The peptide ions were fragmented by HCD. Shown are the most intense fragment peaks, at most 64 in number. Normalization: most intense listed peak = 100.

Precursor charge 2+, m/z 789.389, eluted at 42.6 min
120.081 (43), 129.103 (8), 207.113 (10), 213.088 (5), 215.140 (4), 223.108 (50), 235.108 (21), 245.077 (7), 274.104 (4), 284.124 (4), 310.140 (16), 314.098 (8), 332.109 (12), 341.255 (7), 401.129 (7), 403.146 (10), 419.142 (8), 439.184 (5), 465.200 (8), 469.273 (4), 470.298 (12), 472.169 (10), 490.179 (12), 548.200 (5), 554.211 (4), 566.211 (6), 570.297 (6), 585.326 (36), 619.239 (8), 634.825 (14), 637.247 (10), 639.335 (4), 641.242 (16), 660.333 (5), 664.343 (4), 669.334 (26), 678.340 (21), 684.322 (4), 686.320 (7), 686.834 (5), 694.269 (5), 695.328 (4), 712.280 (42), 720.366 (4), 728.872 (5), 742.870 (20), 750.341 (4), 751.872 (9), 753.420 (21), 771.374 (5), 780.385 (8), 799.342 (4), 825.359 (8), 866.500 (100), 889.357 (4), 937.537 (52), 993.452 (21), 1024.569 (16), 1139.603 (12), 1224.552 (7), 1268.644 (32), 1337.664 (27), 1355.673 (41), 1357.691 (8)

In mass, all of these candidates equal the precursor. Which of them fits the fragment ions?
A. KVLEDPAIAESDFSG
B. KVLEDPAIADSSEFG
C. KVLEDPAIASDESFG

Pick C, KVLEDPAIASDESFG. Matched ions (b and y): 15 for A, 18 for B and 23 for C.

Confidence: 0.99
Ion assignments:
* 223.108 = y2 +FG
* 310.140 = y3 +S
* 439.184 = y4 +E
* 554.211 = y5 +D
* 641.242 = y6 +S
* 712.280 = y7 +A
* 825.359 = y8 +I
* 993.452 = y10 +PA
* 341.255 = b3 +KVL
* 470.298 = b4 +E
* 585.326 = b5 +D
* 753.420 = b7 +PA
* 866.500 = b8 +I
* 937.537 = b9 +A
* 469.273 = b9(2+)
* 1024.569 = b10 +S
* 1139.603 = b11 +D
* 570.297 = b11(2+)
* 1268.644 = b12 +E
* 634.825 = b12(2+)
* 1355.673 = b13 +S
* 678.340 = b13(2+)
* 751.872 = b14(2+) +F
* 694.269 = y7-H2O
* 1337.664 = b13-H2O
* 669.334 = b13-H2O(2+)
* 742.870 = b14-H2O(2+)
* 780.385 = p-H2O(2+)
* 207.113 = internal SF-CO
* 213.088 = internal DP
* 235.108 = internal SF
* 245.077 = internal ED
* 274.104 = internal ASD
* 284.124 = internal DPA
* 314.098 = internal SDE-H2O
* 332.109 = internal SDE
* 403.146 = internal ASDE
* 419.142 = internal SDES
* 120.081 = immonium F